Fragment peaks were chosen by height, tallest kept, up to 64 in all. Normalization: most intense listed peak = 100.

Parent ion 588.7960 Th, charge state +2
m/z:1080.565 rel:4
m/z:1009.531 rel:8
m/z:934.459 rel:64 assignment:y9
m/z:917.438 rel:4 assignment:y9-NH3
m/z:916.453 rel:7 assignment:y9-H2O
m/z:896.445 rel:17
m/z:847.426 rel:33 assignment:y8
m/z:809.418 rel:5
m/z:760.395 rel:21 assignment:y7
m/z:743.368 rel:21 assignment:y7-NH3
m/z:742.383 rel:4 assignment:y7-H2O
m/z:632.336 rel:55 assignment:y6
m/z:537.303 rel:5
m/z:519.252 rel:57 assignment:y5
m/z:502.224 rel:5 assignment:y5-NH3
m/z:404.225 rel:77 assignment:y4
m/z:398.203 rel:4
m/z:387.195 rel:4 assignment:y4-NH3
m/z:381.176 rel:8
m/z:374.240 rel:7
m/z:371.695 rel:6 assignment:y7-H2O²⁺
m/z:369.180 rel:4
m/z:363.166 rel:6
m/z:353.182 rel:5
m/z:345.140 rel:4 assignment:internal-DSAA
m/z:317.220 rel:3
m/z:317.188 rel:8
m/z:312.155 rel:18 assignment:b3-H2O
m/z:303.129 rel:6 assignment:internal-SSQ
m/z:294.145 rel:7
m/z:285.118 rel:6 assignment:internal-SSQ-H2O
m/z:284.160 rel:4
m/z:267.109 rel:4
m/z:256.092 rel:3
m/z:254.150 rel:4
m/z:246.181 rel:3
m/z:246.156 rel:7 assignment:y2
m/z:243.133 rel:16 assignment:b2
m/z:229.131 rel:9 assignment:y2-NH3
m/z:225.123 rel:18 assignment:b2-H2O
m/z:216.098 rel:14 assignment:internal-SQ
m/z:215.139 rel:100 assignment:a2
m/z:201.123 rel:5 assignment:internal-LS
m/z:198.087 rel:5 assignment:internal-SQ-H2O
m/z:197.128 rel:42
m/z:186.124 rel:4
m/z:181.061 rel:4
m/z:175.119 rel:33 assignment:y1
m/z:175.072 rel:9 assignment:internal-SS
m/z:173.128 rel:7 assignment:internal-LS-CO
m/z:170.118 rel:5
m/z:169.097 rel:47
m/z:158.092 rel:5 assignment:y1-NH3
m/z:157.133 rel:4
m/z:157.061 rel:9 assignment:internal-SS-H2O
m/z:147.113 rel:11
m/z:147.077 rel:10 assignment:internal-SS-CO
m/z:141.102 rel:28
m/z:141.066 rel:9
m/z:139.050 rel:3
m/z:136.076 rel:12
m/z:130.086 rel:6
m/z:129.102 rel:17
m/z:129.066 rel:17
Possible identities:
1. ELSSQLDSAAR	99%
Modifications: none | Theoretical neutral mass: 1175.5782 Da | Matched intensity: 67% | Organism: Treponema denticola | Neutral mass: 1175.577 Da

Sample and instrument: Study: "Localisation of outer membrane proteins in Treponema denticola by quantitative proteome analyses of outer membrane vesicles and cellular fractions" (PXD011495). Source species: Treponema denticola ATCC 35405. Sample conditions: strain: ATCC 35405. Proteins were digested with trypsin. Data acquired on Q Exactive.